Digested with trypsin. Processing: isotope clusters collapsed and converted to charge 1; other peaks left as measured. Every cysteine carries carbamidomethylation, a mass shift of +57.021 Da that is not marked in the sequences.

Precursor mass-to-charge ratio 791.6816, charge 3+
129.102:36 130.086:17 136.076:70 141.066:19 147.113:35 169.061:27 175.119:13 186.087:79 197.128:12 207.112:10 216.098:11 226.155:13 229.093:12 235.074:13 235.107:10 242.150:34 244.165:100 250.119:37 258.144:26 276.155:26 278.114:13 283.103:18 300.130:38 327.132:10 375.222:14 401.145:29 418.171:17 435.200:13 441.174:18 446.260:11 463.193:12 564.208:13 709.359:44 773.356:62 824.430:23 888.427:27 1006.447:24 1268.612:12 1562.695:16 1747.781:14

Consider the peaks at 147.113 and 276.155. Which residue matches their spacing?
It works out to 129.042, which fits glutamate (E) (residue mass 129.043).

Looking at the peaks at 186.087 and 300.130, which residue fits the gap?
The separation is 114.043, consistent with asparagine (N) at residue mass 114.043.

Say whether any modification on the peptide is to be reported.
Yes, report oxidation on M16.

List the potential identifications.
ANNYYANTEDETVSHM(+15.99)AAVEK (very strong, 99%)

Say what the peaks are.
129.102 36 y1-H2O
130.086 17 y1-NH3
136.076 70 Y immonium
141.066 19 unassigned
147.113 35 y1
169.061 27 b2-NH3
175.119 13 unassigned
186.087 79 b2
197.128 12 unassigned
207.112 10 int. YA-CO
216.098 11 int. NT
226.155 13 unassigned
229.093 12 int. NN
235.074 13 unassigned
235.107 10 int. YA
242.150 34 int. AAV
244.165 100 unassigned
250.119 37 int. NY-CO
258.144 26 y2-H2O
276.155 26 y2
278.114 13 int. NY
283.103 18 b3-NH3
300.130 38 b3
327.132 10 int. YY
375.222 14 y3
401.145 29 unassigned
418.171 17 unassigned
435.200 13 a4
441.174 18 int. NYY
446.260 11 y4
463.193 12 b4
564.208 13 unassigned
709.359 44 unassigned
773.356 62 unassigned
824.430 23 y8-CH4SO
888.427 27 y8
1006.447 24 unassigned
1268.612 12 y12-CH4SO
1562.695 16 y14
1747.781 14 y16

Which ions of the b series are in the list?
b2, b3 and b4.

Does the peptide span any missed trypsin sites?
The peptide contains none.

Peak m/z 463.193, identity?
m/z 463.193 is due to b4, that is, the first 4 residues (ANNY), charge 1+.